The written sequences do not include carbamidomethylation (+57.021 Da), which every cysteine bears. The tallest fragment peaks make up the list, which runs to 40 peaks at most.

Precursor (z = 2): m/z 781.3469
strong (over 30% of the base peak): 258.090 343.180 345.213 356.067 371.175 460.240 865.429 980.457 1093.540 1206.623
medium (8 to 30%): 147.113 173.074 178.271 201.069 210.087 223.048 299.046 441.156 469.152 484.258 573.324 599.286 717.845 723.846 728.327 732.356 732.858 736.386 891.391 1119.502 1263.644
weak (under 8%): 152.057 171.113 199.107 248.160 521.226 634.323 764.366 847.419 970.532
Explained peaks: 147.11 y1 +K, 248.16 y2 +T, 345.21 y3 +P, 460.24 y4 +D, 573.32 y5 +I, 736.39 y6 +Y, 865.43 y7 +E, 980.46 y8 +D, 1093.54 y9 +L, 1206.62 y10 +L, 1263.64 y11 +G, 299.05 b2 +S(+79.97)M, 356.07 b3 +G, 469.15 b4 +L, 847.42 y7-H2O, 201.07 b2-H3PO4, 258.09 b3-H3PO4, 371.18 b4-H3PO4, 484.26 b5-H3PO4, 599.29 b6-H3PO4, 728.33 b7-H3PO4, 891.39 b8-H3PO4, 1119.50 b10-H3PO4, 441.16 a4, 732.36 p-H3PO4++, 171.11 internal-GL, 199.11 internal-PT, 521.23 internal-LDEY, 732.86 p-H3PO4++ isotope
Ranking:
* S(+79.97)MGLLDEYIDPTK (confident)
Modifications: phosphorylation on S1
Formula: C65H105N14O26PS
Calculated monoisotopic mass: 1560.6783 Da
Backbone bonds with an ion: 11 of 12
Observed mass: 1560.679 Da
Order not fixed by the main ion series: S1-M2

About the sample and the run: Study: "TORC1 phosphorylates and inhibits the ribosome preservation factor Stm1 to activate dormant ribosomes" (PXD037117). Species listed for the study: Saccharomyces cerevisiae and Homo sapiens. Recorded for this sample: extract: phosphopeptides (Fe(III)-IMAC enrichment). The mass spectrometer was Orbitrap Fusion Lumos.